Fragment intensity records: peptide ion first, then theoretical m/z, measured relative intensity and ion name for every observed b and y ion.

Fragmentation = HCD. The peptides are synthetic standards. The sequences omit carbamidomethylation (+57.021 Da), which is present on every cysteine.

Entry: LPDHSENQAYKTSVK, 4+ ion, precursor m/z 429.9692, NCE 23
- 147.113	2 y1
- 434.261	1 y4
- 464.569	4 y12^3+
- 502.911	5 y13^3+
- 519.783	2 y9^2+
- 535.262	100 y14^3+
- 562.356	1 y5
- 627.820	4 y11^2+
- 696.349	4 y12^2+
- 725.419	2 y6
- 753.863	1 y13^2+

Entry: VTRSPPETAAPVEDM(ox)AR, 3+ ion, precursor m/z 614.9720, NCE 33
- 175.119	6 y1
- 201.123	7 b2
- 271.158	5 b5^2+
- 319.685	4 b6^2+
- 357.224	3 b3
- 384.206	3 b7^2+
- 393.191	7 y3
- 417.195	60 y7^2+
- 434.730	22 b8^2+
- 444.257	3 b4
- 452.713	6 y8^2+
- 470.248	15 b9^2+
- 505.767	8 b10^2+
- 508.218	8 y4
- 541.309	1 b5
- 637.261	38 y5
- 668.349	7 b13^2+
- 736.329	21 y6
- 767.405	22 b7
- 833.382	100 y7
- 868.452	13 b8
- 904.419	10 y8
- 939.489	20 b9
- 975.456	3 y9
- 1010.527	28 b10

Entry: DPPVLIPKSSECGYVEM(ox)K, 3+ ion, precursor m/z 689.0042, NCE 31
- 147.113	10 y1
- 213.087	67 b2
- 294.148	27 y2
- 310.140	36 b3
- 409.208	22 b4
- 423.191	11 y3
- 522.292	16 b5
- 635.376	10 b6
- 667.292	6 y11^2+
- 685.323	8 y5
- 715.818	100 y12^2+
- 742.344	11 y6
- 772.360	21 y13^2+
- 828.902	19 y14^2+
- 878.436	13 y15^2+
- 902.375	11 y7
- 926.963	51 y16^2+
- 1118.449	3 y9
- 1205.481	16 y10
- 1333.576	5 y11
- 1430.629	38 y12

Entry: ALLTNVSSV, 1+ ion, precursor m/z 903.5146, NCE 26
- 185.128	7 b2
- 292.150	7 y3
- 298.213	13 b3
- 391.219	3 y4
- 399.260	13 b4
- 505.262	10 y5
- 513.303	21 b5
- 606.309	15 y6
- 612.372	100 b6
- 699.404	22 b7
- 719.393	9 y7
- 786.436	8 b8

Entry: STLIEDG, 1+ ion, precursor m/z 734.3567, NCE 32
- 189.087	20 b2
- 191.066	8 y2
- 302.171	100 b3
- 320.109	12 y3
- 415.255	25 b4
- 433.193	8 y4
- 544.298	5 b5

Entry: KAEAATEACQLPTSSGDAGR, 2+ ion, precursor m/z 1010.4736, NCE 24
- 303.178	33 y3
- 471.256	17 b5
- 572.304	8 b6
- 701.346	17 b7
- 772.384	17 b8
- 847.390	100 y9
- 960.474	17 y10
- 1060.473	17 b10
- 1088.533	8 y11
- 1173.557	50 b11
- 1248.564	17 y12
- 1319.601	25 y13
- 1448.643	8 y14
- 1549.691	17 y15
- 1717.770	8 b17

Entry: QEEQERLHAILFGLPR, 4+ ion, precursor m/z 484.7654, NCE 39
- 136.589	2 y2^2+
- 175.119	40 y1
- 258.108	5 b2
- 272.172	62 y2
- 385.256	10 y3
- 387.151	2 b3
- 400.680	1 b6^2+
- 442.277	100 y4
- 525.752	20 b8^2+
- 561.270	18 b9^2+
- 589.346	83 y5
- 617.812	3 b10^2+
- 702.430	43 y6
- 711.422	2 y12^2+
- 800.353	4 b6
- 815.514	5 y7
- 886.551	2 y8
- 913.437	8 b7
- 1050.496	2 b8
- 1121.533	2 b9

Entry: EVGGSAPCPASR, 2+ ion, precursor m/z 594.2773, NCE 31
- 175.119	3 y1
- 229.118	8 b2
- 262.151	3 y2
- 344.166	19 y6^2+
- 379.684	5 y7^2+
- 430.241	19 y4
- 501.230	3 b6
- 590.271	5 y5
- 687.324	100 y6
- 758.361	18 y7
- 845.393	10 y8
- 902.415	8 y9
- 959.436	49 y10

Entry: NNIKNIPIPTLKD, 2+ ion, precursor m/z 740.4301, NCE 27
- 229.093	58 b2
- 262.140	33 y2
- 342.177	42 b3
- 375.224	8 y3
- 573.324	100 y5
- 584.315	17 b5
- 683.409	17 y12^2+
- 697.399	58 b6
- 783.461	67 y7
- 794.452	8 b7
- 896.545	8 y8
- 907.536	58 b8
- 1010.588	33 y9
- 1105.636	8 b10
- 1138.683	33 y10
- 1218.720	17 b11

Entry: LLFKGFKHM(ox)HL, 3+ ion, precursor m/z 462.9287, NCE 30
- 132.102	17 y1
- 227.175	26 b2
- 269.161	19 y2
- 277.131	9 y4^2+
- 416.196	9 y3
- 443.224	13 y7^2+
- 507.271	31 y8^2+
- 553.255	12 y4
- 580.805	100 y9^2+
- 628.342	7 b10^2+
- 637.347	52 y10^2+
- 681.350	5 y5
- 706.429	2 b6
- 834.524	1 b7
- 885.440	23 y7
- 1013.535	2 y8

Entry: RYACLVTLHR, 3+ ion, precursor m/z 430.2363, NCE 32
- 156.593	3 y2^2+
- 175.119	29 y1
- 213.135	3 y3^2+
- 263.658	7 y4^2+
- 276.123	8 b4^2+
- 312.178	22 y2
- 320.172	4 b2
- 391.209	20 b3
- 425.262	24 y3
- 432.723	3 b7^2+
- 526.310	100 y4
- 551.240	70 b4
- 625.378	25 y5
- 664.324	36 b5
- 738.462	3 y6
- 763.392	4 b6

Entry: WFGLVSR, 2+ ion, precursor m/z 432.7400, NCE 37
- 175.119	42 y1
- 262.151	16 y2
- 334.155	1 b2
- 361.219	18 y3
- 391.176	2 b3
- 474.303	17 y4
- 531.325	100 y5
- 678.393	68 y6